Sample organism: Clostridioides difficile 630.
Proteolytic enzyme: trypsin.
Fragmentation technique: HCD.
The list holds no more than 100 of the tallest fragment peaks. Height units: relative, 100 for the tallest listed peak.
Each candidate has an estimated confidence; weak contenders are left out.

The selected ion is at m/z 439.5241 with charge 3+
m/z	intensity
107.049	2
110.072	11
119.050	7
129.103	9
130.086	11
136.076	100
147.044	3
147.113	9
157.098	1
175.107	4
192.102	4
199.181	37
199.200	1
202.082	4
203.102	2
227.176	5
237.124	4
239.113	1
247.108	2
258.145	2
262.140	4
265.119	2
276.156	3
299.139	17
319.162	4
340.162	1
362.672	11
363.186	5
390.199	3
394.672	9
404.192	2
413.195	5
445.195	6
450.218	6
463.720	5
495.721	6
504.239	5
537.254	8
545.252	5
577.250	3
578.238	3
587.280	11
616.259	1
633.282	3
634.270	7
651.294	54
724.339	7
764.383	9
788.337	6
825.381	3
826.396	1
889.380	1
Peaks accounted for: {"immonium H": 110.072, "y1-H2O": 129.103, "y1-NH3": 130.086, "immonium Y": 136.076, "y1": 147.113, "internal TT-CO": 175.107, "internal TT": 203.102, "internal YT-CO": 237.124, "internal TH": 239.113, "internal YT-H2O": 247.108, "y2": 262.140, "internal YT": 265.119, "a2": 299.139, "y3": 319.162, "internal TTH": 340.162, "y7-CH4SO^2": 362.672, "y4": 390.199, "y7^2": 394.672, "y8-CH4SO^2": 413.195, "y8^2": 445.195, "y9-CH4SO^2": 463.720, "y9^2": 495.721, "y5": 504.239, "y10-CH4SO^2": 545.252, "y10^2": 577.250, "y6-CH4SO": 587.280, "y7-CH4SO": 724.339, "y7": 788.337, "y8-CH4SO": 825.381, "y8": 889.380}
Candidate: YYTTHM(ox)NAGDK
ID confidence: almost certain
Mods: oxidation on M6; Monoisotopic mass: 1315.5503 Da; Precursor mass error: +0.1 ppm; Bond coverage: 9 of 10; Precursor neutral mass: 1315.550 Da